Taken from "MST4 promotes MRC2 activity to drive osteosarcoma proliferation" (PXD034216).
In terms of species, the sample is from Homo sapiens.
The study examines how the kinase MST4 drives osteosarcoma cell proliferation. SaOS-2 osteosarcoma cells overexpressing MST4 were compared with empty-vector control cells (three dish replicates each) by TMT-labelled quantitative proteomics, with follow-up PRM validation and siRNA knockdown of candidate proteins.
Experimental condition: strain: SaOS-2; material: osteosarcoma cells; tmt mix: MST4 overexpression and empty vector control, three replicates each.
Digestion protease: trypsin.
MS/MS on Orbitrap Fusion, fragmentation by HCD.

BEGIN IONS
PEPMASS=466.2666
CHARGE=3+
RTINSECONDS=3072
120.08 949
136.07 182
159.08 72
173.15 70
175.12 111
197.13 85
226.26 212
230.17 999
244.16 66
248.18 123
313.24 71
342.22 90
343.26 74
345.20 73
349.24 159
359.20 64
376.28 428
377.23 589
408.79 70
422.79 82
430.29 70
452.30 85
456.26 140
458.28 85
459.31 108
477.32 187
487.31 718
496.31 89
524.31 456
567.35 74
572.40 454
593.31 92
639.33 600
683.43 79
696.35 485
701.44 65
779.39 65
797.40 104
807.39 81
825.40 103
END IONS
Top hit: (+229.16)-FFDGELT(-18.01)K(+229.16)
Estimated confidence: possible, 50%
Next best: (+229.16)-FFDGE(-18.01)LTK(+229.16) (unlikely, 10%)
Matched peaks under the best match: 120.08 is immonium F; 197.13 is int LT(-18.01); 230.17 is tag ion; 342.22 is y4-H2O^2; 349.24 is a1; 376.28 is y1; 377.23 is b1; 459.31 is y2; 496.31 is a2; 524.31 is b2; 572.40 is y3; 639.33 is b3; 683.43 is y4-H2O; 696.35 is b4; 701.44 is y4; 797.40 is a5; 807.39 is b5-H2O; 825.40 is b5